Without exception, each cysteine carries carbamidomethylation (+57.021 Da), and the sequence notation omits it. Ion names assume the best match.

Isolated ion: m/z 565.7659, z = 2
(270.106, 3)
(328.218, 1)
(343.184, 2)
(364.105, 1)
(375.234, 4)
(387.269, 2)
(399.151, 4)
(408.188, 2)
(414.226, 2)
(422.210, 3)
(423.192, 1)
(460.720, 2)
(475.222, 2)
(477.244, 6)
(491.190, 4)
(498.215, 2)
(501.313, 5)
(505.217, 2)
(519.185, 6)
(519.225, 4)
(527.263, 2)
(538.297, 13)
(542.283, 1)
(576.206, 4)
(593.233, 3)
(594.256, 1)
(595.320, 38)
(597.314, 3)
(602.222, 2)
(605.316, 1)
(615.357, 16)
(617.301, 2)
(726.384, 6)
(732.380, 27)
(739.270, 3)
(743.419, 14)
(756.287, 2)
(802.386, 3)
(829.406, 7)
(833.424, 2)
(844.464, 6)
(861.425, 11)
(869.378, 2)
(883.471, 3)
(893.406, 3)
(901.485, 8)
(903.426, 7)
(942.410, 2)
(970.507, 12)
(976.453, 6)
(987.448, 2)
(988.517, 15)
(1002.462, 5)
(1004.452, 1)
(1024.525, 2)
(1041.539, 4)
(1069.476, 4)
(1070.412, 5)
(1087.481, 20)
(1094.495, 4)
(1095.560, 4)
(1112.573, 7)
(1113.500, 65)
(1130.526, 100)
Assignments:
375.234  y(3)
538.297  y(4)
595.320  y(5)
732.380  y(6)
861.425  y(7)
976.453  y(8)
270.106  b(2)
399.151  b(3)
593.233  b(5)
756.287  b(6)
869.378  b(7)
422.210  y(7)-H2O++
519.185  b(4)-NH3
576.206  b(5)-NH3
739.270  b(6)-NH3
1130.526  p
Proposed peptide: [+26.0157]-QDEHGYISR, probability 0.75
Measured neutral mass: 1129.517 Da

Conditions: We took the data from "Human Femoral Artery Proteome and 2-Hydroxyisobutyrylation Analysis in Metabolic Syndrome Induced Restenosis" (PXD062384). The biological material was derived from Homo sapiens. Digestion enzyme: trypsin. For these measurements the instrument was timsTOF Pro. Charge deconvolution was applied to those fragments whose charge was readable.